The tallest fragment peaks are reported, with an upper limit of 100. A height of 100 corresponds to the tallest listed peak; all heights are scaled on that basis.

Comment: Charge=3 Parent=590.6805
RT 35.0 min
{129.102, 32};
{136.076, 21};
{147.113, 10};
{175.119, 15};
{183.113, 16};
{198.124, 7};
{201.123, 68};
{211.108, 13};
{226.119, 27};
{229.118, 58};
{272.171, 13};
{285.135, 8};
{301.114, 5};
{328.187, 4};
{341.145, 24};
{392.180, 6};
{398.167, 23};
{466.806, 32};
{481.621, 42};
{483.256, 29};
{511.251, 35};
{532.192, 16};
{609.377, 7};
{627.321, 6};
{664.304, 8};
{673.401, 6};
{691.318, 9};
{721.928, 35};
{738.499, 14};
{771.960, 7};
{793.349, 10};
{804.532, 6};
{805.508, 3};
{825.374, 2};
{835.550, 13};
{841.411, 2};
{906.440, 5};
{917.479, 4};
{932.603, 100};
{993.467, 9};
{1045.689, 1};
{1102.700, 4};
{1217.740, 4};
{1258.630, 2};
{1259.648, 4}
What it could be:
1) EVVPQDGIPPPKRPLK 0.99
Elemental formula: C81H136N22O22; Calculated monoisotopic mass: 1769.0200 Da; Precursor error: -0.2 ppm; Bonds covered: 10 of 15; From protein: Protein virilizer homolog (Virma, A2AIV2); Measured neutral mass: 1769.020 Da; Residues the ladder does not order: E1-V2, P11-L15
Ions assigned: y1 = 147.11, y6 = 738.50, y7 = 835.55, y8 = 932.60, y8++ = 466.81, y9 = 1045.69, y10 = 1102.70, y11 = 1217.74, y11++ = 609.38, y12++ = 673.40, y13++ = 721.93, y13+++ = 481.62, b2 = 229.12, b3 = 328.19, y1-H2O = 129.10, b2-H2O = 211.11, b9-H2O = 917.48, a2 = 201.12, int(PQ-CO) = 198.12, int(PQ) = 226.12, int(QDG) = 301.11, int(PQD) = 341.15, int(PQDG) = 398.17, int(PQDGI) = 511.25

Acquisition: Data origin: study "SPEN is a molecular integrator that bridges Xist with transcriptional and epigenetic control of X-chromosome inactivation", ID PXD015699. Derived from Mus musculus. Recorded for this sample: material: nuclear extract; extract: GFP-trap immunoprecipitate. Proteins were digested with trypsin. Instrument: Q Exactive HF-X (fragmentation by HCD).